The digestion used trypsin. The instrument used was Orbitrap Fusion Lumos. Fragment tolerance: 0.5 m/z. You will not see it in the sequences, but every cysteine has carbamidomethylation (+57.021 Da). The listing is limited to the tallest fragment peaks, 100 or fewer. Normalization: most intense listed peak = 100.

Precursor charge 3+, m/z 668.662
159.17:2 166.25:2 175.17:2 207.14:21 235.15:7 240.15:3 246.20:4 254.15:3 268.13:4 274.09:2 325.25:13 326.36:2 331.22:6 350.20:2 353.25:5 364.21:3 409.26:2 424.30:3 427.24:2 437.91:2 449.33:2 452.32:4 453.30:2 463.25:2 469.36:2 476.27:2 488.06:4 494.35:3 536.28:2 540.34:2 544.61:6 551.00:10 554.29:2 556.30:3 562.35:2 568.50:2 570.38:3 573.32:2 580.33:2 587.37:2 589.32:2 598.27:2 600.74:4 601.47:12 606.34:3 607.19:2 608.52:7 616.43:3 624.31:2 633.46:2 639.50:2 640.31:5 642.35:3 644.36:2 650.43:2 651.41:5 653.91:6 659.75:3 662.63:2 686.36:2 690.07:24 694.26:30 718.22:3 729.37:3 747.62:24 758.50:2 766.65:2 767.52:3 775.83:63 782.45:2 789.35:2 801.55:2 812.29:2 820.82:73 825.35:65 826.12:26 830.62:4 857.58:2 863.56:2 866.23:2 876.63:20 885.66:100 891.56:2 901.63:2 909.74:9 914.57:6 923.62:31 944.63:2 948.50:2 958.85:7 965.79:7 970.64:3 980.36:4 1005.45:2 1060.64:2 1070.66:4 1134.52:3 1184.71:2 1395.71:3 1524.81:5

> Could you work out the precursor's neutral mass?
2002.964 Da, the result of (m/z minus 1.00728) times 3.

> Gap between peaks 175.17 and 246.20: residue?
A residue mass of 71.04, that of alanine (A), matches the observed gap of 71.03.

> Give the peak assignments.
175.17 -> y1 +R, 246.20 -> y2 +A, 494.35 -> y8++, 551.00 -> y9++ +L, 608.52 -> y10++ +D, 690.07 -> y11++ +Y, 747.62 -> y12++ +D, 820.82 -> y13++ +F, 885.66 -> y14++ +E, 235.15 -> b2 +SF, 364.21 -> b3 +E, 876.63 -> y14-H2O++, 207.14 -> a2

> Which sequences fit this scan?
SFEFDYDLLRELTEAR
Est. probability: 99%

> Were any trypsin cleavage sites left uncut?
The enzyme failed to cut after R10, giving a count of 1.

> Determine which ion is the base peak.
At m/z 885.66 the ion is y14++, which denotes the last 14 residues (EFDYDLLRELTEAR), charge 2+.

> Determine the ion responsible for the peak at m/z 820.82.
The m/z 820.82 peak is y13++, meaning the last 13 residues (FDYDLLRELTEAR), charge 2+.